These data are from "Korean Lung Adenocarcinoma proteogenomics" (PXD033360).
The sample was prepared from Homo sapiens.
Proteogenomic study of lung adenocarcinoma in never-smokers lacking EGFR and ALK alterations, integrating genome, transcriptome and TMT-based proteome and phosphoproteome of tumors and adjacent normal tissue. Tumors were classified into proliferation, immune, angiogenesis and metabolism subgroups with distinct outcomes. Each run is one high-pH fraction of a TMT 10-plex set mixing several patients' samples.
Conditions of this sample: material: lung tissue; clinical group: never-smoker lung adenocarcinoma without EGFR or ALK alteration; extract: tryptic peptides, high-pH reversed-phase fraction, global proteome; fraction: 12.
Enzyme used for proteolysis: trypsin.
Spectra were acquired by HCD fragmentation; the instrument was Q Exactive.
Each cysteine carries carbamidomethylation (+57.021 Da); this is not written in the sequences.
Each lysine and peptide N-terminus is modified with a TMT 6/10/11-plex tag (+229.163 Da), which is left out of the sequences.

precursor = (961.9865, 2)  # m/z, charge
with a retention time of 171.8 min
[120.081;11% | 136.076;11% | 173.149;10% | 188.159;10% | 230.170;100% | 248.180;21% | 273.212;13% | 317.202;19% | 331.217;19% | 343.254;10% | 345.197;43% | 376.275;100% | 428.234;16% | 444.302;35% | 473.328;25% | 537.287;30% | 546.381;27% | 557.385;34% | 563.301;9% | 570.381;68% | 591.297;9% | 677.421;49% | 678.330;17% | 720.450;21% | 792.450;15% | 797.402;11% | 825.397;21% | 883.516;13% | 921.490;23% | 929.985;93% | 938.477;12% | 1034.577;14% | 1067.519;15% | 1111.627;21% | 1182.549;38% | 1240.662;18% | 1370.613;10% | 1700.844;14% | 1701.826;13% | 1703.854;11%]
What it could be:
  DM(ox)YSFLEDMGLK	0.99
Modified residues: oxidation on M2; Monoisotopic mass: 1921.9571 Da; Mass error: +0.7 ppm; Backbone bonds with an ion: 7 of 11; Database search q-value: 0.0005; Taxon: Homo sapiens; Precursor neutral mass: 1921.958 Da; Order taken from the database: M2-F5, G10-L11
Peaks accounted for:
mz,ion
376.28,y1+ +K
546.38,y3+ +GL
677.42,y4+ +M
792.45,y5+ +D
921.49,y6+ +E
1034.58,y7+ +L
345.20,b1+ +D
428.23,b2-CH4SO+
591.30,b3-CH4SO+
678.33,b4-CH4SO+
825.40,b5-CH4SO+
938.48,b6-CH4SO+
1067.52,b7-CH4SO+
1182.55,b8-CH4SO+
1370.61,b10-CH4SO+
317.20,a1+
929.99,parent-CH4SO++
120.08,F immonium
136.08,Y immonium
230.17,whole tag